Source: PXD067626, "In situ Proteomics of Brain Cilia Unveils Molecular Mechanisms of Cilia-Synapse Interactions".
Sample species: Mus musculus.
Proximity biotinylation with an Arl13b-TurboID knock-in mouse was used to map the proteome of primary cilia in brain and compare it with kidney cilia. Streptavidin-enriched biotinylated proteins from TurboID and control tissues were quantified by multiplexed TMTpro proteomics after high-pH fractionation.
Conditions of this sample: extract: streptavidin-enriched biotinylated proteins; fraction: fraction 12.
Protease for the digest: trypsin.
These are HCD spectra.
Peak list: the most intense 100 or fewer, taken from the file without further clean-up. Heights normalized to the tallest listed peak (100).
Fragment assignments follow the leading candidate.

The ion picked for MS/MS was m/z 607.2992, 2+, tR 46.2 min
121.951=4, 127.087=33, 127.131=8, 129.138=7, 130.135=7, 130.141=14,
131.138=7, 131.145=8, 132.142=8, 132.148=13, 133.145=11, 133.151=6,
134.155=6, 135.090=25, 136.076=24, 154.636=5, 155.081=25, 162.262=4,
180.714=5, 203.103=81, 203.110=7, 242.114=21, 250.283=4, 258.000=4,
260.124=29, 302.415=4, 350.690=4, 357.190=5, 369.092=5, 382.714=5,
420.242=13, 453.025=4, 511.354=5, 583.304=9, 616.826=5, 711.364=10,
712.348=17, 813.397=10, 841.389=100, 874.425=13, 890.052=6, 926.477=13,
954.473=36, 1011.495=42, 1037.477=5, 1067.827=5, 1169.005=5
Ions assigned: [(127.087, "internal GP-CO"), (127.131, "tag reporter"), (129.138, "tag reporter"), (130.135, "tag reporter"), (130.141, "tag reporter"), (131.138, "tag reporter"), (131.145, "tag reporter"), (132.142, "tag reporter"), (132.148, "tag reporter"), (133.145, "tag reporter"), (133.151, "tag reporter"), (134.155, "tag reporter"), (136.076, "immonium Y"), (155.081, "internal GP"), (203.103, "y2"), (242.114, "y3-H2O"), (260.124, "y3"), (420.242, "b1"), (583.304, "b2"), (712.348, "b3"), (813.397, "a4"), (841.389, "b4"), (926.477, "a5"), (954.473, "b5"), (1011.495, "b6")]
ID: [TMTpro]-DYEEIGPS
Assignment confidence: 99%
Other contenders: none in contention
Modifications: a TMTpro tag on the N-terminus
Mass error: +0.3 ppm
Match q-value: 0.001
Organism: Mus musculus
Neutral mass: 1212.584 Da
Order not fixed by the main ion series: P7-S8